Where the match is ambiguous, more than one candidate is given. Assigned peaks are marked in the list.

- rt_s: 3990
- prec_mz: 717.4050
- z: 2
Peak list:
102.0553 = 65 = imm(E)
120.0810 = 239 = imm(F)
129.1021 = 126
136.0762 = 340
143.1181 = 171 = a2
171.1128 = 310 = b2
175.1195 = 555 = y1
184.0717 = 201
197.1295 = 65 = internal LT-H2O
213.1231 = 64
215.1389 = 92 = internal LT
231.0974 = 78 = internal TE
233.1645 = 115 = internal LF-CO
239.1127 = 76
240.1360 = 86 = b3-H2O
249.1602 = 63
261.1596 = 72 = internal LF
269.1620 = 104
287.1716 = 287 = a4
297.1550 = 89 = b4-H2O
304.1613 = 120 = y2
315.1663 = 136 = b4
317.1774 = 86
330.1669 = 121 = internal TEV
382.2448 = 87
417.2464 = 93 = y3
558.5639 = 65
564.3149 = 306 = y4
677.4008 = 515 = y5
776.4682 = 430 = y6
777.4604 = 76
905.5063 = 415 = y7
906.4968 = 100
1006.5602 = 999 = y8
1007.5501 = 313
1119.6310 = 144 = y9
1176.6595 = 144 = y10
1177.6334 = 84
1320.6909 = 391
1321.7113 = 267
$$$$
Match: IGSGLTEVLFIER (firm, 99%)
Modifications: none
Explained intensity: 70%
Protein: N-6 DNA methylase (FUT82_08430, A0A0B7H098)
Residues: 526-538

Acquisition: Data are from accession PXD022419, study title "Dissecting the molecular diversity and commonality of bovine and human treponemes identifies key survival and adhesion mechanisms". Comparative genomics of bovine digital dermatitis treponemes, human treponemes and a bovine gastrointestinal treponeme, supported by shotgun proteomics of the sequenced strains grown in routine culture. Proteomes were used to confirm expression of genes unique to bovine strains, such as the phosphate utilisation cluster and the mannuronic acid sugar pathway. Proteins were cut into peptides with trypsin. The mass spectrometer was Q Exactive.